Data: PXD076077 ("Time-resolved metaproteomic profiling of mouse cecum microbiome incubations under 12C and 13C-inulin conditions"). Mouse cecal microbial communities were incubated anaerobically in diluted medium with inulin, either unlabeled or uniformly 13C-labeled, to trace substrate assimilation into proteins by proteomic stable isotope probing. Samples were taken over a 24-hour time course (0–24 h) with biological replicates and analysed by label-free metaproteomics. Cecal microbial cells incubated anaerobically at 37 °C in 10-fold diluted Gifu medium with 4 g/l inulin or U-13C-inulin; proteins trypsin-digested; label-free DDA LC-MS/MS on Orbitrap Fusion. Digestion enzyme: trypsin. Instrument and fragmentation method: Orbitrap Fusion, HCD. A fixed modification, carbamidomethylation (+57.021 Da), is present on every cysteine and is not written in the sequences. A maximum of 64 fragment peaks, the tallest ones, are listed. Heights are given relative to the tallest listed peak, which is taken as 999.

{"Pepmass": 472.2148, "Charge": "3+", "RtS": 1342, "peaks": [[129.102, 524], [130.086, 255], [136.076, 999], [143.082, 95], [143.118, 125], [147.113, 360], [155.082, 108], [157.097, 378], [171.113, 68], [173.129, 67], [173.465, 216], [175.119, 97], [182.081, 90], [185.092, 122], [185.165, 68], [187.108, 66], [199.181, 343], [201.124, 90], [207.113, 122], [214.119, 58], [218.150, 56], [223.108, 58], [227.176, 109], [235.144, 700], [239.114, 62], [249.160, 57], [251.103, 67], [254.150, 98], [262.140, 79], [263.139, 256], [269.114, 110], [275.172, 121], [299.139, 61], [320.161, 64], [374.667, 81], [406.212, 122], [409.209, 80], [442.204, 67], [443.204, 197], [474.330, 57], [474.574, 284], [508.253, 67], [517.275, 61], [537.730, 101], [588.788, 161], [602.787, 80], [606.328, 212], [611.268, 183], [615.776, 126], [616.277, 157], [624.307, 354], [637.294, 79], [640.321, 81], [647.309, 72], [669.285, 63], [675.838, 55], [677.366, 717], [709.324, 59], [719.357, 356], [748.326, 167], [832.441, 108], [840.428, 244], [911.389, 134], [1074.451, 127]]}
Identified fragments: y(1)-18 129.102, y(1)-17 130.086, imm Y 136.076, y(1) 147.113, a(2) 157.097, b(2) 185.092, a(3) 214.119, internal-PGV 254.150, y(2) 262.140, internal-GVY 320.161, y(6)^2+ 374.667, y(3) 409.209, y(11)^3+ 443.204, y(8)^2+ 537.730, y(5) 611.268, y(10)^2+ 615.776, y(10)^2+ M+1 616.277, y(6) 748.326, y(7) 911.389, y(8) 1074.451
Shortlist:
  SPGVYYHSDFDK [0.99]
PTMs: none
Backbone bonds with an ion: 9 of 11